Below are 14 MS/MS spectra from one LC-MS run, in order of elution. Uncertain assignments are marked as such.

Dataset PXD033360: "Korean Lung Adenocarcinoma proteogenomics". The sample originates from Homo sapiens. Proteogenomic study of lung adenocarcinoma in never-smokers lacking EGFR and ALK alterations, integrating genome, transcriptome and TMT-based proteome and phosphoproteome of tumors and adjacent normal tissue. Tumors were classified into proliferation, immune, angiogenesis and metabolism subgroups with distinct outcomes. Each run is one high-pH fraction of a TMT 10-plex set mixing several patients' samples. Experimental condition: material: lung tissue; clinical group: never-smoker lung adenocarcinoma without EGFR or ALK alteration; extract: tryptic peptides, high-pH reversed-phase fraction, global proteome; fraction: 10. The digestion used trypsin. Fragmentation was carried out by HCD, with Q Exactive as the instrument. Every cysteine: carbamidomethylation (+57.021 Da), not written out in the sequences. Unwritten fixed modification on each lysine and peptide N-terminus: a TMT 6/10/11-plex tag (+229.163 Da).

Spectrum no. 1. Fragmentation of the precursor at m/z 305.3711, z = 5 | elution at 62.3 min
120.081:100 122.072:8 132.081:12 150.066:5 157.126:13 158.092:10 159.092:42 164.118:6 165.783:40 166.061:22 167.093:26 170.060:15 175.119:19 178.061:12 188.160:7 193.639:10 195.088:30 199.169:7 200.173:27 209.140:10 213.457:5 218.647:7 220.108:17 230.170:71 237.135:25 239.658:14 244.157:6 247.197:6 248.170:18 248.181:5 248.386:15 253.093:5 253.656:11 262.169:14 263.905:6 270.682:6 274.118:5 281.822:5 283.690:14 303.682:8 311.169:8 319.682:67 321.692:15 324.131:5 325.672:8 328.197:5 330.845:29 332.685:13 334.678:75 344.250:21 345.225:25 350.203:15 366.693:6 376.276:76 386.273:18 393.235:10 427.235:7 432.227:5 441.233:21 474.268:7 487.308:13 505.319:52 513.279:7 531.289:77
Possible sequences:
1. RHDWGHEK [0.99]
Mods: only the fixed ones
Bond coverage: 7 of 7
Protein match: Kininogen-1 (KNG1, P01042)
Taxon: Homo sapiens
Neutral mass: 1521.819 Da
Peak labels:
m/z 159.092: imm W
m/z 193.639: b1^2+
m/z 213.457: b3^3+
m/z 230.170: tag ion
m/z 244.157: y2-18^2+
m/z 253.656: b2-17^2+
m/z 262.169: b2^2+
m/z 311.169: b3-17^2+
m/z 319.682: b3^2+
m/z 321.692: y3^2+
m/z 324.131: int GHE
m/z 350.203: y4^2+
m/z 376.276: y1
m/z 386.273: b1
m/z 432.227: b5-18^2+
m/z 441.233: b5^2+
m/z 487.308: y2-18
m/z 505.319: y2

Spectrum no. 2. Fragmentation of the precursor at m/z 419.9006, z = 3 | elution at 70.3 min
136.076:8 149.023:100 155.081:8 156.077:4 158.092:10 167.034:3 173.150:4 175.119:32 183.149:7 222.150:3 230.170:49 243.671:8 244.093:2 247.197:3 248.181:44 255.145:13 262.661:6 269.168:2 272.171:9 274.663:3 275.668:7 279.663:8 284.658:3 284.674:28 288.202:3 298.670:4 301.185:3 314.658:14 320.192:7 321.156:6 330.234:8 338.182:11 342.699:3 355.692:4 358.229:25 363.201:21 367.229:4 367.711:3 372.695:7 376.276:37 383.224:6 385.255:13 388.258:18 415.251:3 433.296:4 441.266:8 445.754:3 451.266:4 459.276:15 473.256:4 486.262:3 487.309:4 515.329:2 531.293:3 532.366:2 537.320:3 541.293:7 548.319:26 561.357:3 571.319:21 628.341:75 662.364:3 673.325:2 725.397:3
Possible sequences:
1. QTHNPIYR [0.99]
Mods: only the fixed ones
Bond coverage: 7 of 7
Protein match: Mannosyl-oligosaccharide 1,2-alpha-mannosidase IC (MAN1C1, Q9NR34)
Taxon: Homo sapiens
Neutral mass: 1256.680 Da
Peak labels:
m/z 136.076: imm Y
m/z 158.092: y1-17
m/z 175.119: y1
m/z 230.170: tag ion
m/z 274.663: y4^2+
m/z 298.670: b3^2+
m/z 321.156: y2-17
m/z 330.234: a1
m/z 338.182: y2
m/z 355.692: b4^2+
m/z 358.229: b1
m/z 441.266: b2-18
m/z 451.266: y3
m/z 459.276: b2
m/z 531.293: y4-17
m/z 548.319: y4
m/z 662.364: y5

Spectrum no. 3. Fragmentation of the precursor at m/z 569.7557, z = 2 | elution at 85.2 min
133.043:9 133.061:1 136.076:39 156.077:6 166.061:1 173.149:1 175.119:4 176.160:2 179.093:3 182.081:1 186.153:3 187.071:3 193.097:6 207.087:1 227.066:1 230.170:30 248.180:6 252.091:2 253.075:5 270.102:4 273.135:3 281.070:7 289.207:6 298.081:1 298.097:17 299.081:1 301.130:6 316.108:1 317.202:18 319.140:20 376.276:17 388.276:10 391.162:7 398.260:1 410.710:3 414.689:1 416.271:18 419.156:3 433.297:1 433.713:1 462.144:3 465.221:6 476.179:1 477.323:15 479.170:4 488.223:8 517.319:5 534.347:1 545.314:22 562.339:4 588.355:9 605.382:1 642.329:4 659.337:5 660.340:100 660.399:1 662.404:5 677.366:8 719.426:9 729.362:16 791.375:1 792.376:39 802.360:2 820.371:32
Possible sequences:
1. SVEDCHY [0.99]
Mods: only the fixed ones
Bond coverage: 6 of 6
Protein match: Trefoil factor 2 (TFF2, Q03403)
Taxon: Homo sapiens
Neutral mass: 1137.497 Da
Peak labels:
m/z 133.043: imm C(cam)
m/z 136.076: imm Y
m/z 182.081: y1
m/z 230.170: tag ion
m/z 270.102: int CH-28
m/z 289.207: a1
m/z 298.097: int CH
m/z 301.130: y2-18
m/z 317.202: b1
m/z 319.140: y2
m/z 388.276: a2
m/z 398.260: b2-18
m/z 416.271: b2
m/z 479.170: y3
m/z 517.319: a3
m/z 545.314: b3
m/z 642.329: b4-18
m/z 660.340: b4
m/z 792.376: a5
m/z 802.360: b5-18
m/z 820.371: b5

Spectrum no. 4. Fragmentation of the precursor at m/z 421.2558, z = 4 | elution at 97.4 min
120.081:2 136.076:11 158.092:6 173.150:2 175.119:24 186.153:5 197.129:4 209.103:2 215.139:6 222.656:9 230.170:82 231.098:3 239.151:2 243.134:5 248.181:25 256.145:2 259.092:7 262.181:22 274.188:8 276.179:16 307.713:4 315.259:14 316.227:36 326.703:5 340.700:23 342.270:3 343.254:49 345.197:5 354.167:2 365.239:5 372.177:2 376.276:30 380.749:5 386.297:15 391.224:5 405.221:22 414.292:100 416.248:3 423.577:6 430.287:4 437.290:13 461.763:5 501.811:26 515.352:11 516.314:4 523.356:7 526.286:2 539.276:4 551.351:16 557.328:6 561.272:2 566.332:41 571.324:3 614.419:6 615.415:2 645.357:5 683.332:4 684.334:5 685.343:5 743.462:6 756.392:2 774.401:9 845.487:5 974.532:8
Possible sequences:
1. LAHEELEVRK [0.99]
Mods: only the fixed ones
Bond coverage: 8 of 9
Protein match: Unconventional myosin-Vb (MYO5B, Q9ULV0)
Taxon: Homo sapiens
Neutral mass: 1680.994 Da
Peak labels:
m/z 209.103: int AH
m/z 215.139: int EL-28
m/z 230.170: tag ion
m/z 231.098: int EE-28
m/z 243.134: int EL
m/z 259.092: int EE
m/z 276.179: b3^2+
m/z 307.713: y3-17^2+
m/z 315.259: a1
m/z 316.227: y3^2+
m/z 340.700: b4^2+
m/z 343.254: b1
m/z 354.167: int EEL-18
m/z 372.177: int EEL
m/z 376.276: y1
m/z 380.749: y4^2+
m/z 386.297: a2
m/z 405.221: b5^2+
m/z 414.292: b2
m/z 423.577: y8^3+
m/z 437.290: y5^2+
m/z 461.763: b6^2+
m/z 501.811: y6^2+
m/z 515.352: y2-17
m/z 523.356: a3
m/z 526.286: b7^2+
m/z 551.351: b3
m/z 557.328: y7-18^2+
m/z 566.332: y7^2+
m/z 614.419: y3-17
m/z 645.357: b9-17^2+
m/z 743.462: y4-17

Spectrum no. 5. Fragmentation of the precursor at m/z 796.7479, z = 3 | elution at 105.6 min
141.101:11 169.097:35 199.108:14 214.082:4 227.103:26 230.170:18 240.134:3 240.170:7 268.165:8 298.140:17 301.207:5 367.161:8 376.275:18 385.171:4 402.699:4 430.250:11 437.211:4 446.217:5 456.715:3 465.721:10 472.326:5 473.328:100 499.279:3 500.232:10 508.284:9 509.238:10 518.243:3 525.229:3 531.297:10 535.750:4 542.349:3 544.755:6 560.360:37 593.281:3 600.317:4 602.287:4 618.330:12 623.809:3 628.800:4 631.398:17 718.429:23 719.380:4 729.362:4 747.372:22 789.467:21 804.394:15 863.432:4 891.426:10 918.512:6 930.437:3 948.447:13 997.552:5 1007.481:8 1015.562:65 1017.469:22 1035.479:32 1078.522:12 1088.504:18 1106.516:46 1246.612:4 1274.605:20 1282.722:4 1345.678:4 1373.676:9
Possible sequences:
1. AETSEGSGSAPAVPEASASPK [0.99]
Mods: only the fixed ones
Bond coverage: 19 of 20
Protein match: Methyl-CpG-binding protein 2 (MECP2, P51608)
Taxon: Homo sapiens
Neutral mass: 2387.222 Da
Peak labels:
m/z 141.101: int AP-28
m/z 169.097: int AP
m/z 199.108: int PE-28
m/z 227.103: int PE
m/z 230.170: tag ion
m/z 240.134: int APA
m/z 268.165: int PAV
m/z 298.140: int PEA
m/z 301.207: b1
m/z 376.275: y1
m/z 385.171: int PEAS
m/z 430.250: b2
m/z 473.328: y2
m/z 499.279: y8-18^2+
m/z 508.284: y8^2+
m/z 531.297: b3
m/z 542.349: y3-18
m/z 560.360: y3
m/z 600.317: b4-18
m/z 618.330: b4
m/z 631.398: y4
m/z 718.429: y5
m/z 719.380: a5
m/z 729.362: b5-18
m/z 747.372: b5
m/z 789.467: y6
m/z 804.394: b6
m/z 863.432: a7
m/z 891.426: b7
m/z 918.512: y7
m/z 930.437: b8-18
m/z 948.447: b8
m/z 997.552: y8-18
m/z 1007.481: a9
m/z 1015.562: y8
m/z 1017.469: b9-18
m/z 1035.479: b9
m/z 1078.522: a10
m/z 1088.504: b10-18
m/z 1106.516: b10
m/z 1246.612: a12
m/z 1274.605: b12
m/z 1282.722: y11
m/z 1345.678: a13
m/z 1373.676: b13

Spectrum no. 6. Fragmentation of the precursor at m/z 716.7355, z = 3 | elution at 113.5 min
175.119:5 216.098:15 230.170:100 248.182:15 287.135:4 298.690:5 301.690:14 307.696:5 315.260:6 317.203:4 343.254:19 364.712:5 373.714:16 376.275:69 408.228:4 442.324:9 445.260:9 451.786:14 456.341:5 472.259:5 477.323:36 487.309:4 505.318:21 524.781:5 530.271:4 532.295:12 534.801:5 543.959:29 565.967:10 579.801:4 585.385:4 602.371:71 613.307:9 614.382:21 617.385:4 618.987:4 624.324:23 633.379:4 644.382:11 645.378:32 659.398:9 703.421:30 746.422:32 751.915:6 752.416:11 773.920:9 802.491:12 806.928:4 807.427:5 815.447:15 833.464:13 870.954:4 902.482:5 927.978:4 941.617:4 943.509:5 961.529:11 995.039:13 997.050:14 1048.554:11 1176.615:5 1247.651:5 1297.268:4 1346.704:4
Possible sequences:
1. SQSLTSQSQAVVTPEK [0.99]
Mods: only the fixed ones
Bond coverage: 15 of 15
Protein match: Arf-GAP with Rho-GAP domain, ANK repeat and PH domain-containing protein 2 (ARAP2, Q8WZ64)
Taxon: Homo sapiens
Neutral mass: 2147.185 Da
Peak labels:
m/z 216.098: int QS
m/z 230.170: tag ion
m/z 287.135: int SQA
m/z 301.690: y3^2+
m/z 317.203: b1
m/z 376.275: y1
m/z 445.260: b2
m/z 487.309: y2-18
m/z 505.318: y2
m/z 532.295: b3
m/z 602.371: y3
m/z 617.385: a4
m/z 645.378: b4
m/z 703.421: y4
m/z 746.422: b5
m/z 752.416: y12^2+
m/z 802.491: y5
m/z 815.447: b6-18
m/z 833.464: b6
m/z 943.509: b7-18
m/z 961.529: b7
m/z 1048.554: b8
m/z 1176.615: b9
m/z 1247.651: b10
m/z 1346.704: b11

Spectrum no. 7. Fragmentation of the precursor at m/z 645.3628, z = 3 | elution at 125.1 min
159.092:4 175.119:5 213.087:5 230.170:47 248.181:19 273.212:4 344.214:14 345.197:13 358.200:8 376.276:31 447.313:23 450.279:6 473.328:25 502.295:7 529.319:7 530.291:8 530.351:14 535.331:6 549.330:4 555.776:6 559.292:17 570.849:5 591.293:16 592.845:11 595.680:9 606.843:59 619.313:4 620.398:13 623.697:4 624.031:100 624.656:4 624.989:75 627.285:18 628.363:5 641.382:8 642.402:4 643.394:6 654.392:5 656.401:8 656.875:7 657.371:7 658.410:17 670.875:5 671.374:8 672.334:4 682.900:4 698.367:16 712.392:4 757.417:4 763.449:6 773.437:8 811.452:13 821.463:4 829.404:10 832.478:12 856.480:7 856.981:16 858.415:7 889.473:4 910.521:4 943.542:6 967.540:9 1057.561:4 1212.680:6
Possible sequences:
1. DVDRIVGLDQM[Oxidation]AK [0.99]
Mods: oxidation on M11
Bond coverage: 8 of 12
Protein match: Myosin-11 (MYH11, P35749)
Taxon: Homo sapiens
Neutral mass: 1933.067 Da
Peak labels:
m/z 230.170: tag ion
m/z 345.197: b1
m/z 358.200: b4^2+
m/z 376.276: y1
m/z 447.313: y2
m/z 530.351: y3-64
m/z 549.330: b8^2+
m/z 559.292: b3
m/z 606.843: b9^2+
m/z 624.031: precursor-64^3+
m/z 658.410: y4-64
m/z 670.875: b10^2+
m/z 671.374: b10^2+ iso1
m/z 698.367: b4-17
m/z 773.437: y5-64
m/z 811.452: b5-17
m/z 910.521: b6-17
m/z 943.542: y7-64
m/z 967.540: b7-17
m/z 1212.680: b9

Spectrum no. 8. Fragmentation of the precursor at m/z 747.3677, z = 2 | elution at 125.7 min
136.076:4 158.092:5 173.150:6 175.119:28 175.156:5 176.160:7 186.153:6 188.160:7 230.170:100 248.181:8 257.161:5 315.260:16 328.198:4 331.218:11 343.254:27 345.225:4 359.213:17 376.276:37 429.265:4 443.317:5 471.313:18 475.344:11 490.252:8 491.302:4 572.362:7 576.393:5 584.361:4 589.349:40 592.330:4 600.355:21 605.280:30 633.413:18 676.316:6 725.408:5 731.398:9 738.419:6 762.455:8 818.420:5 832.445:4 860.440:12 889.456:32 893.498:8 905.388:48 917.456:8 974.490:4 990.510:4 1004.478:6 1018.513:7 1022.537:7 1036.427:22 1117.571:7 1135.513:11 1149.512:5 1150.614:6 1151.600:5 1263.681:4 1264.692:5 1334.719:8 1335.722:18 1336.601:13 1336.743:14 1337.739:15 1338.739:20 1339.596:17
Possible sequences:
1. EMDAGGDMIAVR [0.99]
Mods: only the fixed ones
Bond coverage: 8 of 11
Protein match: Gasdermin-B (GSDMB, Q8TAX9)
Taxon: Homo sapiens
Neutral mass: 1492.721 Da
Peak labels:
m/z 158.092: y1-17
m/z 175.119: y1
m/z 230.170: tag ion
m/z 257.161: y2-17
m/z 328.198: y3-17
m/z 331.218: a1
m/z 345.225: y3
m/z 359.213: b1
m/z 490.252: b2
m/z 589.349: y5
m/z 605.280: b3
m/z 676.316: b4
m/z 818.420: y8
m/z 889.456: y9
m/z 905.388: b7
m/z 1004.478: y10
m/z 1036.427: b8
m/z 1135.513: y11
m/z 1149.512: b9

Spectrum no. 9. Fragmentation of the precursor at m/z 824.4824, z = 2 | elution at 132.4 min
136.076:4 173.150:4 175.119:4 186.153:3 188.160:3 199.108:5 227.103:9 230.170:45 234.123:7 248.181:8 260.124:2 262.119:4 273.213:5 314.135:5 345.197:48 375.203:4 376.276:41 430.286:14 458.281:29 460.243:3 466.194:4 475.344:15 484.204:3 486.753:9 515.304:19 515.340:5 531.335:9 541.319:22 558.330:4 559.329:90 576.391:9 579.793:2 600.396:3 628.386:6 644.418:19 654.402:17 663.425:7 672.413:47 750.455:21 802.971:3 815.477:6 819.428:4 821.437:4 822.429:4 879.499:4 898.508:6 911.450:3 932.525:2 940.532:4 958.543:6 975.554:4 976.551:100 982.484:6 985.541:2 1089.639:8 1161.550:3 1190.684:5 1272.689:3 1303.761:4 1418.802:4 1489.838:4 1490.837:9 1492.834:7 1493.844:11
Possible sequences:
1. DLTIPESSTVK [0.99]
Mods: only the fixed ones
Bond coverage: 10 of 10
Protein match: Cytokine-like nuclear factor N-PAC (GLYR1, Q49A26)
Taxon: Homo sapiens
Neutral mass: 1646.950 Da
Peak labels:
m/z 199.108: int PE-28
m/z 227.103: int PE
m/z 230.170: tag ion
m/z 314.135: int PES
m/z 345.197: b1
m/z 376.276: y1
m/z 430.286: a2
m/z 458.281: b2
m/z 475.344: y2
m/z 531.335: a3
m/z 541.319: b3-18
m/z 559.329: b3
m/z 576.391: y3
m/z 644.418: a4
m/z 654.402: b4-18
m/z 663.425: y4
m/z 672.413: b4
m/z 750.455: y5
m/z 815.477: precursor-18^2+
m/z 879.499: y6
m/z 898.508: b6
m/z 958.543: y7-18
m/z 976.551: y7
m/z 985.541: b7
m/z 1089.639: y8
m/z 1190.684: y9
m/z 1272.689: b10
m/z 1303.761: y10

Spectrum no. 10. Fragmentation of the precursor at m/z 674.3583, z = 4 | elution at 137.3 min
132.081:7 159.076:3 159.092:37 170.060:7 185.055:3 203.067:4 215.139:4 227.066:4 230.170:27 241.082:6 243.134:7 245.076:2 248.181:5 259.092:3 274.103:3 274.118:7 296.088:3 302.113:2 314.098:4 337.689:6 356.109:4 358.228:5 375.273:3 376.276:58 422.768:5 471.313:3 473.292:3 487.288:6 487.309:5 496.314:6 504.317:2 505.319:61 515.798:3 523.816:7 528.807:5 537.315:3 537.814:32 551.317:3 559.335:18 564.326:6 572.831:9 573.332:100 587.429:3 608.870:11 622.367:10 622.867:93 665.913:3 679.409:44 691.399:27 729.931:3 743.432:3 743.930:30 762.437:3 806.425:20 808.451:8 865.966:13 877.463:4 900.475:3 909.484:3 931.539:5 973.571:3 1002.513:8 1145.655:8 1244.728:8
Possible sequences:
1. KQEETAVLEEDSADWEK [0.99]
Mods: only the fixed ones
Bond coverage: 15 of 16
Protein match: Synapse-associated protein 1 (SYAP1, Q96A49)
Taxon: Homo sapiens
Neutral mass: 2693.404 Da
Peak labels:
m/z 159.076: int SA
m/z 159.092: imm W
m/z 185.055: int DS-18
m/z 203.067: int DS
m/z 215.139: int LE-28
m/z 227.066: int ED-18
m/z 230.170: tag ion
m/z 241.082: int EE-18
m/z 243.134: int LE
m/z 245.076: int ED
m/z 259.092: int EE
m/z 274.103: int DSA
m/z 274.118: int DW-28
m/z 302.113: int DW
m/z 337.689: y3-17^2+
m/z 376.276: y1
m/z 422.768: b3^2+
m/z 487.288: b4^2+
m/z 487.309: y2-18
m/z 505.319: y2
m/z 528.807: b5-18^2+
m/z 537.814: b5^2+
m/z 564.326: b6-18^2+
m/z 573.332: b6^2+
m/z 587.429: b1
m/z 622.867: b7^2+
m/z 679.409: b8^2+
m/z 691.399: y3
m/z 743.930: b9^2+
m/z 806.425: y4
m/z 808.451: b10^2+
m/z 865.966: b11^2+
m/z 877.463: y5
m/z 900.475: b12-18^2+
m/z 909.484: b12^2+
m/z 973.571: b4
m/z 1002.513: b14^2+
m/z 1145.655: b6
m/z 1244.728: b7

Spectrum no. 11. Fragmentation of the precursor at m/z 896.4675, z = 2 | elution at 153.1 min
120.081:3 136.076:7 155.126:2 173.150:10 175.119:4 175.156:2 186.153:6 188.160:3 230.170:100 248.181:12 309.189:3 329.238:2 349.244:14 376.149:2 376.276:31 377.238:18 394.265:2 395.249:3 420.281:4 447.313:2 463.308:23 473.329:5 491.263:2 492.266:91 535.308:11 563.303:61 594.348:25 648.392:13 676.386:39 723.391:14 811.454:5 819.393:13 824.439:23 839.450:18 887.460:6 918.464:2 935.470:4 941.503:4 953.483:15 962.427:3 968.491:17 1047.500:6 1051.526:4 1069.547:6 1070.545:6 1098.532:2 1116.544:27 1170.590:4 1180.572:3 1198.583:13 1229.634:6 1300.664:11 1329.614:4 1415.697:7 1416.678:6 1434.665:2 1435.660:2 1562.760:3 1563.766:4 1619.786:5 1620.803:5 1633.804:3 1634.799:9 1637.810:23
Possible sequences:
1. FDAIYETEMSK [0.99]
Mods: only the fixed ones
Bond coverage: 10 of 10
Protein match: Sulfotransferase 1B1 (SULT1B1, O43704)
Taxon: Homo sapiens
Neutral mass: 1790.920 Da
Peak labels:
m/z 120.081: imm F
m/z 136.076: imm Y
m/z 230.170: tag ion
m/z 349.244: a1
m/z 376.276: y1
m/z 377.238: b1
m/z 463.308: y2
m/z 492.266: b2
m/z 535.308: a3
m/z 563.303: b3
m/z 594.348: y3
m/z 648.392: a4
m/z 676.386: b4
m/z 723.391: y4
m/z 811.454: a5
m/z 824.439: y5
m/z 839.450: b5
m/z 887.460: precursor-18^2+
m/z 935.470: y6-18
m/z 953.483: y6
m/z 968.491: b6
m/z 1051.526: b7-18
m/z 1069.547: b7
m/z 1070.545: b7 iso1
m/z 1098.532: y7-18
m/z 1116.544: y7
m/z 1170.590: a8
m/z 1180.572: b8-18
m/z 1198.583: b8
m/z 1229.634: y8
m/z 1300.664: y9
m/z 1329.614: b9
m/z 1415.697: y10

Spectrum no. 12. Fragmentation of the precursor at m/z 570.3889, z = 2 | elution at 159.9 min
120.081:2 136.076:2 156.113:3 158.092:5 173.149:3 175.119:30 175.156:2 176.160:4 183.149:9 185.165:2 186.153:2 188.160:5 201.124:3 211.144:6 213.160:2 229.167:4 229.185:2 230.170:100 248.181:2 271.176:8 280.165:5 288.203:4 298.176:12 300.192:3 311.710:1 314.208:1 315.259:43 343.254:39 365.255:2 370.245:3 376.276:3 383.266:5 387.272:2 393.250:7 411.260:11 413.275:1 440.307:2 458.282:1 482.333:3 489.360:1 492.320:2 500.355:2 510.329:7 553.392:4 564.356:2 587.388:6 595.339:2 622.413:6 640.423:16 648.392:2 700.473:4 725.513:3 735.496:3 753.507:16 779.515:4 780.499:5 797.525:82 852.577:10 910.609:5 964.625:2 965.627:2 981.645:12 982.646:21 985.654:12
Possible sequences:
1. IPISLVLR [0.99]
Mods: only the fixed ones
Bond coverage: 7 of 7
Protein match: Serine/threonine-protein kinase OSR1 (OXSR1, O95747)
Taxon: Homo sapiens
Neutral mass: 1138.763 Da
Peak labels:
m/z 158.092: y1-17
m/z 175.119: y1
m/z 183.149: int PI-28
m/z 185.165: int LV-28
m/z 201.124: int IS
m/z 211.144: int PI
m/z 213.160: int LV
m/z 230.170: tag ion
m/z 271.176: y2-17
m/z 280.165: int PIS-18
m/z 288.203: y2
m/z 298.176: int PIS
m/z 300.192: int SLV
m/z 314.208: int ISL
m/z 315.259: a1
m/z 343.254: b1
m/z 370.245: y3-17
m/z 387.272: y3
m/z 411.260: int PISL
m/z 413.275: int ISLV
m/z 440.307: b2
m/z 500.355: y4
m/z 510.329: int PISLV
m/z 553.392: b3
m/z 587.388: y5
m/z 622.413: b4-18
m/z 640.423: b4
m/z 700.473: y6
m/z 725.513: a5
m/z 735.496: b5-18
m/z 753.507: b5
m/z 779.515: y7-18
m/z 780.499: y7-17
m/z 797.525: y7
m/z 852.577: b6

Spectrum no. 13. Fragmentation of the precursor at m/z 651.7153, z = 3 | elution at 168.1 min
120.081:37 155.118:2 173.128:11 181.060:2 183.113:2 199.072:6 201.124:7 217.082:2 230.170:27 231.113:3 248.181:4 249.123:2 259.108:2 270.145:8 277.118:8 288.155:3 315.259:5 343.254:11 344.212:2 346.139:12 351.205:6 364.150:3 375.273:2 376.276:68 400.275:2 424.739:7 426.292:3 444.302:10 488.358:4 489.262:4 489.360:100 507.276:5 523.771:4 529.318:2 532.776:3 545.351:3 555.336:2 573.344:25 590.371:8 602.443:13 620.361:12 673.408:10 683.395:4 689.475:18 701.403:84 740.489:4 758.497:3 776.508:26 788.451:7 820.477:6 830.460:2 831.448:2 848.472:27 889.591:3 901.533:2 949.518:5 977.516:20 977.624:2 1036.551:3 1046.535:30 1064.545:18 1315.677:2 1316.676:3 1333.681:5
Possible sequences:
1. ITEQFESLSSILK [0.99]
Mods: only the fixed ones
Bond coverage: 12 of 12
Protein match: Sorting nexin-13 (SNX13, Q9Y5W8)
Taxon: Homo sapiens
Neutral mass: 1952.124 Da
Peak labels:
m/z 120.081: imm F
m/z 173.128: int SL-28
m/z 183.113: int SL-18
m/z 199.072: int ES-18
m/z 201.124: int SL
m/z 217.082: int ES
m/z 230.170: tag ion
m/z 249.123: int FE-28
m/z 259.108: int FE-18
m/z 270.145: int SLS-18
m/z 277.118: int FE
m/z 288.155: int SLS
m/z 315.259: a1
m/z 343.254: b1
m/z 346.139: int FES-18
m/z 364.150: int FES
m/z 376.276: y1
m/z 426.292: b2-18
m/z 444.302: b2
m/z 489.360: y2
m/z 545.351: a3
m/z 555.336: b3-18
m/z 573.344: b3
m/z 602.443: y3
m/z 673.408: a4
m/z 683.395: b4-18
m/z 689.475: y4
m/z 701.403: b4
m/z 758.497: y5-18
m/z 776.508: y5
m/z 820.477: a5
m/z 830.460: b5-18
m/z 831.448: b5-17
m/z 848.472: b5
m/z 889.591: y6
m/z 949.518: a6
m/z 977.516: b6
m/z 1036.551: a7
m/z 1046.535: b7-18
m/z 1064.545: b7
m/z 1333.681: b10-18

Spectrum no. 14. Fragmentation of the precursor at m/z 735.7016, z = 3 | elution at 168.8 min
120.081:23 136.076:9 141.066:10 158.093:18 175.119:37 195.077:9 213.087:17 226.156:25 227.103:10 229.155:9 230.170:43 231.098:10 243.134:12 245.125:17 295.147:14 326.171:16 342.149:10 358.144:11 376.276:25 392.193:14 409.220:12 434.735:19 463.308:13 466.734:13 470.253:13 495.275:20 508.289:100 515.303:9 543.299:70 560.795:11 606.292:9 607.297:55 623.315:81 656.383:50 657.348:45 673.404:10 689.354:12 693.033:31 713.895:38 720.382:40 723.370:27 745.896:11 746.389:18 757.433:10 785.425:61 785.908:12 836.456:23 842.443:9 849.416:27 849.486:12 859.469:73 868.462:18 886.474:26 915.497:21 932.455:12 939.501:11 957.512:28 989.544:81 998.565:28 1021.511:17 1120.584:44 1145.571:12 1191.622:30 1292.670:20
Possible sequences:
1. M[Oxidation]TELETAM[Oxidation]GMIIDVFSR [0.55]
2. M[Oxidation]TELETAMGM[Oxidation]IIDVFSR [0.45]
Protein match: Protein S100-P (S100P, P25815)
Taxon: Homo sapiens
Neutral mass: 2204.083 Da
Peak labels (best match):
m/z 120.081: imm F
m/z 158.093: y1-17
m/z 175.119: y1
m/z 230.170: tag ion
m/z 245.125: y2-17
m/z 392.193: y3-17
m/z 409.220: y3
m/z 508.289: y4
m/z 543.299: b3-64
m/z 606.292: y5-17
m/z 607.297: b3
m/z 623.315: y5
m/z 656.383: b4-64
m/z 720.382: b4
m/z 785.425: b5-64
m/z 849.416: b5
m/z 849.486: y7
m/z 886.474: b6-64
m/z 932.455: b6-18
m/z 957.512: b7-64
m/z 1021.511: b7
m/z 1120.584: y10-64
m/z 1191.622: y11-64
m/z 1292.670: y12-64